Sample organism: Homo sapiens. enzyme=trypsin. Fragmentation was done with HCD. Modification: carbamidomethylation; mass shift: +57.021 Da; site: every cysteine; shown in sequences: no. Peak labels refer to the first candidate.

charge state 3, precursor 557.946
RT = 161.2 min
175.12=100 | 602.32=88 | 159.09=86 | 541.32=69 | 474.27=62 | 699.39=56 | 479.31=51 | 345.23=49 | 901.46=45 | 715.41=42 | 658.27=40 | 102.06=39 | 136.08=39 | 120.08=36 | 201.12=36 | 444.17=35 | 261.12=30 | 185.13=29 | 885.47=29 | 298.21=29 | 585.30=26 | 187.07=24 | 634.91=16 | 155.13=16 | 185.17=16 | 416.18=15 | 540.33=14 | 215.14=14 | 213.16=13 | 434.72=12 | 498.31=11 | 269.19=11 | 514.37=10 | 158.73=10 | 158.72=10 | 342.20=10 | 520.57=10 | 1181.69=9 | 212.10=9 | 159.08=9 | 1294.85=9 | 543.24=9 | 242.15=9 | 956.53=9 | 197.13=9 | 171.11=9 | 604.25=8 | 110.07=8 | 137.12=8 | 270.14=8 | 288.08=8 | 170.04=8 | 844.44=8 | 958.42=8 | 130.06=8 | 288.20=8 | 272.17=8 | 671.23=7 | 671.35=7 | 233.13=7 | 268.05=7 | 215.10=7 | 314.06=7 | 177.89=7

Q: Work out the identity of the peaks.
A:
175.12  y1
288.20  y2
345.23  y3
474.27  y4
602.32  y5
715.41  y6
844.44  y7
901.46  y8
288.08  b3
444.17  b5
543.24  b6
658.27  b7
585.30  y5-NH3
416.18  a5
102.06  E immonium

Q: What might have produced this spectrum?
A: {"N(deam)GDGVVDIGELQEGLR": "99%"}

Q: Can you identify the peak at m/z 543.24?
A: The ion observed at m/z 543.24 is b6. It represents the first 6 residues (NGDGVV), charge 1+.